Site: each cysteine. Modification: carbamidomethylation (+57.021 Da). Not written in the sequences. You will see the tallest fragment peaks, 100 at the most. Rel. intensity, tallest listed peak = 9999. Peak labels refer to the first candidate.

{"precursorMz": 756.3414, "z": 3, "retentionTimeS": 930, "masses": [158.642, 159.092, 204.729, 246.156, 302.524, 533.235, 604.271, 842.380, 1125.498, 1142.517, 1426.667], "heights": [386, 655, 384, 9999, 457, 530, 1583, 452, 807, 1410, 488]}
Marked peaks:
- 246.156: y2 +AR
- 533.235: y5 +DGD
- 604.271: y6 +A
- 842.380: y8 +TH
- 1125.498: y11 +PGE
- 1142.517: b11
- 159.092: immonium W
Possible peptides: {"SGDWVRPGEASPGETHADGDAR": 0.60, "anything else": 0.40}
Neutral mass: 2266.002 Da

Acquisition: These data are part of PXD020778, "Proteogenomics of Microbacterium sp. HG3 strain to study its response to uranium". The sample comes from Microbacterium sp. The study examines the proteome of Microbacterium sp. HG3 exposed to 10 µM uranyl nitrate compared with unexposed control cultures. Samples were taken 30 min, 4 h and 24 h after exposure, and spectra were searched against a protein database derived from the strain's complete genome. Recorded for this sample: strain: HG3. Digestion of the proteins employed trypsin. Spectrometer: Q Exactive HF.